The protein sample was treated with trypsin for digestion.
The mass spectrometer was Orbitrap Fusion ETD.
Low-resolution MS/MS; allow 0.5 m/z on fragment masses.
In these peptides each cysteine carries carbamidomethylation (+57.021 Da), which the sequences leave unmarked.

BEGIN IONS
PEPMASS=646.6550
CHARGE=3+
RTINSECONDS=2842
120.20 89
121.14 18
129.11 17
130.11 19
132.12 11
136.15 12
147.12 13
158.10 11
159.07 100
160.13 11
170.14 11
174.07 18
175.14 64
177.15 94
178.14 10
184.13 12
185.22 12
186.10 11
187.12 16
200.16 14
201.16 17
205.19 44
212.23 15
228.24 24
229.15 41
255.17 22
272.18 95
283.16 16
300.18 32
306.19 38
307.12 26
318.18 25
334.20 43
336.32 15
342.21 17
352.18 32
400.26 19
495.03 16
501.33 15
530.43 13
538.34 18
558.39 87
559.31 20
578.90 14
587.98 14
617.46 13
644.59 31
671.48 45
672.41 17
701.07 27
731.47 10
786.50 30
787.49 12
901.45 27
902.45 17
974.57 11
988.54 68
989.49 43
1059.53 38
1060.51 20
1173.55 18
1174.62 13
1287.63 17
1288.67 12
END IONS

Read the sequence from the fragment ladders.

Precursor m/z 646.6550, charge 3+, neutral mass 1936.943 Da.

From the C-terminus, the y series, with water plus one proton (19.018) as its origin:
y1 175.14: +156.12 = R
y2 272.18: +97.04 = P
y3 400.26: +128.08 = K/Q
y4 501.33: +101.07 = T
y5 558.39: +57.06 = G
y6 671.48: +113.09 = L/I
y7 786.50: +115.02 = D
y8 901.45: +114.95 = D
y9 988.54: +87.09 = S
y10 1059.53: +70.99 = A
y11 1173.55: +114.02 = N
y12 1287.63: +114.08 = N
MH+ minus the last y ion: 650.32 = a stretch of undetermined residues

We read the b series from the N-terminus, starting from a proton (1.007):
b2 205.19: +204.18 = a gap that could be F + G, or G + M(+15.99)
b3 352.18: +146.99 = F
b4 538.34: +186.16 = W

The complement of y 1287.63 lies 112.99 from b 538.34: L/I

Combined: [204.18]FWLNNASDDLGT(K/Q)PR. These steps give only the mass of each gap. I and L are not distinguished.

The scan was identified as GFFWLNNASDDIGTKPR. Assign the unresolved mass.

GF accounts for the 204.18 gap (calc. 204.090).
Peptide mass: 1936.943 Da (calculated).

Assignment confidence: 0.99
What each peak is: y1 = 175.14, y2 = 272.18, y3 = 400.26, y4 = 501.33, y5 = 558.39, y6 = 671.48, y6^2 = 336.32, y7 = 786.50, y8 = 901.45, y9 = 988.54, y9^2 = 495.03, y10 = 1059.53, y10^2 = 530.43, y11 = 1173.55, y12 = 1287.63, y12^2 = 644.59, y13^2 = 701.07, b2 = 205.19, b3 = 352.18, b4 = 538.34, y1-NH3 = 158.10, y2-NH3 = 255.17, b2-H2O = 187.12, b3-H2O = 334.20, a2 = 177.15, imm. F = 120.20, imm. W = 159.07, y5 13C = 559.31, y6 13C = 672.41, y7 13C = 787.49, y8 13C = 902.45, y9 13C = 989.49, y10 13C = 1060.51, y11 13C = 1174.62, y12 13C = 1288.67